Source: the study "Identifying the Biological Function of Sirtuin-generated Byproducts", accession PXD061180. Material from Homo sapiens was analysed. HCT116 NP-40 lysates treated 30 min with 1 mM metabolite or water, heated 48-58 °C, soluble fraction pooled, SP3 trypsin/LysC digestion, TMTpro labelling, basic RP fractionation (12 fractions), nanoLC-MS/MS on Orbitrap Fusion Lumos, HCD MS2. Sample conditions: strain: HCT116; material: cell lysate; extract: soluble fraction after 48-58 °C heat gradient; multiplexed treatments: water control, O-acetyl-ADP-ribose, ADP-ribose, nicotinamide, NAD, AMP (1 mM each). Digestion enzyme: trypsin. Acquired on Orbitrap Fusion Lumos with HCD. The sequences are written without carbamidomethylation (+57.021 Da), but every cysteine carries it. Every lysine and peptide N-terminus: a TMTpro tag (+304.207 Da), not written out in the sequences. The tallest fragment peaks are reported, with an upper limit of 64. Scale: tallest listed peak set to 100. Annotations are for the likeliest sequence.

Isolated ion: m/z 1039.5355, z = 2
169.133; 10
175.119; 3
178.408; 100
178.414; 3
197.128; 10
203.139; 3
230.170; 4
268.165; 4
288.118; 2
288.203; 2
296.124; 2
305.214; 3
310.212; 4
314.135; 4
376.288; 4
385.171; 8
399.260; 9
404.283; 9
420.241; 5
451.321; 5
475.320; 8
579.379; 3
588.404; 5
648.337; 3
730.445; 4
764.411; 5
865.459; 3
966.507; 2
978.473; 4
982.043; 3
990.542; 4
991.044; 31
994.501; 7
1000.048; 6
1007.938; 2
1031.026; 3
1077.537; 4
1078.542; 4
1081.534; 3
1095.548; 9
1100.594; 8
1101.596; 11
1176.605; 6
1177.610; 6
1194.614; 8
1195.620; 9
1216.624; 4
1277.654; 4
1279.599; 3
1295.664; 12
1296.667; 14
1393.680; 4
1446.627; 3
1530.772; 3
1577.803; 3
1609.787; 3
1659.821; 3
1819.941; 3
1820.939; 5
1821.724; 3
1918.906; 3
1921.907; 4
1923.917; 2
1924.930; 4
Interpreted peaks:
- 203.139: y2 +LA
- 399.260: y4 +PV
- 764.411: b5
- 865.459: b6 +T
- 994.501: b7 +E
- 1095.548: b8 +T
- 1194.614: b9 +V
- 1295.664: b10 +T
- 1195.620: y12-H2O
- 1296.667: y13-H2O
- 1077.537: b8-H2O
- 1176.605: b9-H2O
- 1277.654: b10-H2O
- 966.507: a7
- 1031.026: p-NH3^2
- 268.165: internal APV
- 288.118: internal ETG
- 296.124: internal PSE-H2O
- 310.212: internal PVL
- 314.135: internal PSE
- 385.171: internal PSEA
- 305.214: intact tag
- 1078.542: b8-H2O iso1
- 1177.610: b9-H2O iso1
Shortlist:
1. TETGATETVTPSEAPVLA [fairly high]
Mods: only the fixed ones | Calculated mass: 2077.0751 Da | Precursor error: -9.0 ppm | Protein's organism: Homo sapiens | Observed mass: 2077.056 Da | Cleavage: one end was not made by the enzyme